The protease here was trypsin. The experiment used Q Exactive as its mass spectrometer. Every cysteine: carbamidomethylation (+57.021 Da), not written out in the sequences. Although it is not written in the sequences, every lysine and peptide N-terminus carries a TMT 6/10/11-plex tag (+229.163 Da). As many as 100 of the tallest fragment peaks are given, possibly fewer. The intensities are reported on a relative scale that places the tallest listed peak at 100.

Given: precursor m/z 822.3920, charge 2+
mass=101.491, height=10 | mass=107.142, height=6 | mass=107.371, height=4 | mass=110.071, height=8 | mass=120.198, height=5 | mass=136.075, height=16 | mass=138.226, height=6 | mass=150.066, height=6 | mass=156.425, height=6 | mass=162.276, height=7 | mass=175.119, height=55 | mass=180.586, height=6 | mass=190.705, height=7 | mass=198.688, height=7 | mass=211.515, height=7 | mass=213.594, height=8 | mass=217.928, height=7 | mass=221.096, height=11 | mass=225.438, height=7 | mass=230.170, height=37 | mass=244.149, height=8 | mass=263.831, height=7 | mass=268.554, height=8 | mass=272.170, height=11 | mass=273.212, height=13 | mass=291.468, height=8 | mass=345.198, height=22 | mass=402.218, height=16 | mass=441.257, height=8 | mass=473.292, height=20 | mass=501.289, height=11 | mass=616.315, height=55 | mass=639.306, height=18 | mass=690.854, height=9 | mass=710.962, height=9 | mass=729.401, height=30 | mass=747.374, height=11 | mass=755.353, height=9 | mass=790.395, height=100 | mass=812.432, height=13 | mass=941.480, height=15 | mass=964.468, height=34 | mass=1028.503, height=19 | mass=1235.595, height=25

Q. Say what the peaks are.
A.
y1 175.119
y5 639.306
b1 345.198
b2 402.218
b3 501.289
b4 616.315
b5 729.401
y11-CH4SO 1235.595
b6-CH4SO 812.432
b7-CH4SO 941.480
a3 473.292
parent-CH4SO++ 790.395
imm. Y 136.075
cleaved tag 230.170

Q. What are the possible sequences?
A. {"DGVDLM(+15.99)ESYVDR": "confident"}

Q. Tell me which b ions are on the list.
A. b1, b2, b3, b4 and b5.

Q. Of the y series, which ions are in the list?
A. y1 and y5.

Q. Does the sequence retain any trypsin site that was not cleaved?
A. None present.